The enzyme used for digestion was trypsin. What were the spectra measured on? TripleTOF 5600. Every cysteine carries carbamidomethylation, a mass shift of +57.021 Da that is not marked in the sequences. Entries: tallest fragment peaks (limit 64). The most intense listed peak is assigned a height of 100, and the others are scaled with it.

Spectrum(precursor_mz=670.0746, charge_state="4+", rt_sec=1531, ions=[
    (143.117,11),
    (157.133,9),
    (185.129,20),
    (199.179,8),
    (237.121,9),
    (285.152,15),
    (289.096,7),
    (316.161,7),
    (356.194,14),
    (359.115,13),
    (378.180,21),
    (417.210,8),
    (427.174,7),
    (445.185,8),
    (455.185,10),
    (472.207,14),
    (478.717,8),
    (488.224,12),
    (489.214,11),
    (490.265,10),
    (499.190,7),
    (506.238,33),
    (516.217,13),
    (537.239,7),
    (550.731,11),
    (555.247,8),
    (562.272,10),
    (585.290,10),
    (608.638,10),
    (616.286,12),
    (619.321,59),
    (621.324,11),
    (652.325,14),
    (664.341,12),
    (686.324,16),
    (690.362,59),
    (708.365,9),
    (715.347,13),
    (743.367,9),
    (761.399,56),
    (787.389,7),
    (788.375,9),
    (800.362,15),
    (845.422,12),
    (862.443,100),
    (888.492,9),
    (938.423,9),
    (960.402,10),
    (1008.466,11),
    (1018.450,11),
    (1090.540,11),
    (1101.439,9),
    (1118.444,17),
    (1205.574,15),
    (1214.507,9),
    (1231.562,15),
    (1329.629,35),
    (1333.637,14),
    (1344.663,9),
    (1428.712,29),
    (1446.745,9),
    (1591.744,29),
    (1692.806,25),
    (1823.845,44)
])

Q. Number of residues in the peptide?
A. Residues: 25.

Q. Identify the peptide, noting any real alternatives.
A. AVNACGINCSALLQDDITAAIQCAK
Confidence: 0.99

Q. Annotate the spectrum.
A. 862.443 (y8) | 690.362 (y6) | 619.321 (y5) | 761.399 (y7) | 506.238 (y4) | 1428.712 (y13-H2O) | 378.180 (y3) | 185.129 (AL internal) | 686.324 (b7) | 285.152 (b3) | 800.362 (b8) | 1231.562 (b12) | 1205.574 (y11) | 1333.637 (y12) | 356.194 (b4) | 715.347 (y13-NH3++) | 516.217 (b5) | 488.224 (y4-H2O) | 845.422 (y8-NH3) | 1090.540 (y10) | 489.214 (y4-NH3) | 143.117 (a2) | 960.402 (b9) | 1214.507 (b12-NH3) | 157.133 (AL-CO internal) | 1446.745 (y13) | 1344.663 (b13) | 1101.439 (b11-NH3) | 445.185 (VNAC internal) | 289.096 (QC internal) | 499.190 (b5-NH3)

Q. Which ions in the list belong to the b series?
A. b3, b4, b5, b7, b8, b9, b12 and b13.

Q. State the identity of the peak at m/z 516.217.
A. m/z 516.217 is assigned as b5, that is, the first 5 residues (AVNAC), charge 1+.